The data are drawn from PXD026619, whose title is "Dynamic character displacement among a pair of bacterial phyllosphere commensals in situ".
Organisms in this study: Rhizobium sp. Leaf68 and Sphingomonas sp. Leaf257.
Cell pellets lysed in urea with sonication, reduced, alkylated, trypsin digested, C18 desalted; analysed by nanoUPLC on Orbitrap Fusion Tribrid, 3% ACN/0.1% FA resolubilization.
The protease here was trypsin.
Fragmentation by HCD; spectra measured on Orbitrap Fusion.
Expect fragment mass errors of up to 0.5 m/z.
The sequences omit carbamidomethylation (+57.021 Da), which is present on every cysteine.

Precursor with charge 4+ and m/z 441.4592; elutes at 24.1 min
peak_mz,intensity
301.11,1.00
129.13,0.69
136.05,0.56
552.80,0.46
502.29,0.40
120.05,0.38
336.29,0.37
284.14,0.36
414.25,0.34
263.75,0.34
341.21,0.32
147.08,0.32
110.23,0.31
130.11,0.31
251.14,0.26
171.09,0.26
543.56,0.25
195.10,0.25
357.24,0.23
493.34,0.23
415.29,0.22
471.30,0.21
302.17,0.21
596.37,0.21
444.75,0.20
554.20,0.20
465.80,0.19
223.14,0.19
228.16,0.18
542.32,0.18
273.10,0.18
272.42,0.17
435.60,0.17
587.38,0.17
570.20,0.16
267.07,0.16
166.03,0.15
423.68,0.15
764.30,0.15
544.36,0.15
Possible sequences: {"YHLGTSTDREFDGHK": 0.99}
Formula: C76H111N23O26; Mass error: +0.4 ppm; Matched intensity: 61%; Bond coverage: 10 of 14; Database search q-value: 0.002; Neutral mass: 1761.808 Da; Stretches of unproven order: Y1-H2, R9-D12
Fragment annotation:
* 301.11 = b2
* 129.13 = y1-H2O
* 136.05 = imm Y
* 552.80 = y9 2+
* 502.29 = y8 2+
* 120.05 = imm F
* 284.14 = y2
* 414.25 = b3
* 341.21 = y3
* 147.08 = y1
* 110.23 = imm H
* 171.09 = y3 2+
* 493.34 = y8-H2O 2+
* 471.30 = b4
* 596.37 = y10 2+
* 444.75 = y7 2+
* 554.20 = b5-H2O
* 273.10 = a2
* 587.38 = y10-H2O 2+